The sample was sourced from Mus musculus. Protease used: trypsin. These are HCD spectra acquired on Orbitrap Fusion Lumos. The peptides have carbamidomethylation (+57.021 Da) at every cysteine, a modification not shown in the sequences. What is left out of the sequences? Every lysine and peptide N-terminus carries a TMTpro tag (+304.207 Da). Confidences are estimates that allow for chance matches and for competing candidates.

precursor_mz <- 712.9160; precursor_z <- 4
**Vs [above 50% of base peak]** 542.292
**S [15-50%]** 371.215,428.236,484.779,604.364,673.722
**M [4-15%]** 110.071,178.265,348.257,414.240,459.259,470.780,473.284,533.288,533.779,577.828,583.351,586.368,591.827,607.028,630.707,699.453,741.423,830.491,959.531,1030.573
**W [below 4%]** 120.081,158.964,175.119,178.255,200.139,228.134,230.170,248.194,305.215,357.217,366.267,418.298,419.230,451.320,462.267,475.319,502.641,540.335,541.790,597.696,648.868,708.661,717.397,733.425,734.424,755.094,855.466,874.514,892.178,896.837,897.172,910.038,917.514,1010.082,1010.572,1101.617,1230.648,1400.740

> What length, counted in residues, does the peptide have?
Residue count: 21.

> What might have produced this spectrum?
* RGVNADKVGIEAAEMLLANLR (high)

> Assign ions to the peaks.
175.119 = y1, 200.139 = int. NL-CO, 228.134 = int. NL, 305.215 = cleaved tag, 459.259 = b6^2+, 473.284 = y4, 502.641 = b9^3+, 540.335 = b10^3+, 583.351 = b11^3+, 586.368 = y5, 607.028 = b12^3+, 630.707 = b13^3+, 673.722 = b14^3+, 699.453 = y6, 708.661 = prec-NH3^4+, 717.397 = b15^3+, 755.094 = b16^3+, 830.491 = y7, 874.514 = b11^2+, 892.178 = b20^3+, 910.038 = b12^2+, 917.514 = b6, 959.531 = y8, 1010.082 = b14^2+, 1030.573 = y9, 1101.617 = y10, 1230.648 = y11

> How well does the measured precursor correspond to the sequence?
The computed m/z is 712.9135; the error is therefore +3.5 ppm.

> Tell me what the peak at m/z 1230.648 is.
The ion at m/z 1230.648 is y11, corresponding to the last 11 residues (EAAEMLLANLR), charge 1+.

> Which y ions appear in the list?
y1, y4, y5, y6, y7, y8, y9, y10 and y11.